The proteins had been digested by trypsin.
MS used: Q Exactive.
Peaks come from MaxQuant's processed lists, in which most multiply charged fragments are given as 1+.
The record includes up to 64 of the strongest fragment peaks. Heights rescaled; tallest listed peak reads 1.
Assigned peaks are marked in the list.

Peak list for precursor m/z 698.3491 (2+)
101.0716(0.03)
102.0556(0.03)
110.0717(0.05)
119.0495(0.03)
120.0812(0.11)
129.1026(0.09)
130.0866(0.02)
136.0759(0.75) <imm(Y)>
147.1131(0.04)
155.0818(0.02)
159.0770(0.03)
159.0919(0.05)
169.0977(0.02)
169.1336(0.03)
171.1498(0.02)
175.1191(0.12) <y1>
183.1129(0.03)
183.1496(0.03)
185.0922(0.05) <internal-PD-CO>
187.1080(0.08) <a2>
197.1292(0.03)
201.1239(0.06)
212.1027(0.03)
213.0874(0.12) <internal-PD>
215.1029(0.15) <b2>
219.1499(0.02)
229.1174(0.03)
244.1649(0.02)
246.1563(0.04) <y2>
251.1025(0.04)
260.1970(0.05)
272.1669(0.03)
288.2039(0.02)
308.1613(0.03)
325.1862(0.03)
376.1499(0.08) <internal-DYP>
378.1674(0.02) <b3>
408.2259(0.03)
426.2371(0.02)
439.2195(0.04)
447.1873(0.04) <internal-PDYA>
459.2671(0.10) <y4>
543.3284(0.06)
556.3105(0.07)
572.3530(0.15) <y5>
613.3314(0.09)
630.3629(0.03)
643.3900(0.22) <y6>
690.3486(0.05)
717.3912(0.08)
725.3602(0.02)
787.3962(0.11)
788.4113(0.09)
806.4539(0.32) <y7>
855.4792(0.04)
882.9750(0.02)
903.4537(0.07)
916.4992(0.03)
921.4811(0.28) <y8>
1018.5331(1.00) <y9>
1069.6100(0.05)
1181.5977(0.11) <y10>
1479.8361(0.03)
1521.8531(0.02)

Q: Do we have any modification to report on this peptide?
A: None to report.

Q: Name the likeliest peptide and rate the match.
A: VDYPDYALNVAR (confidence 0.99)

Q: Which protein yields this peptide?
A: Ribose 5-phosphate isomerase, putative (Tb11.01.0700, Q384D1), residues 44 to 55.

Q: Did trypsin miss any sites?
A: Missed cleavages: none.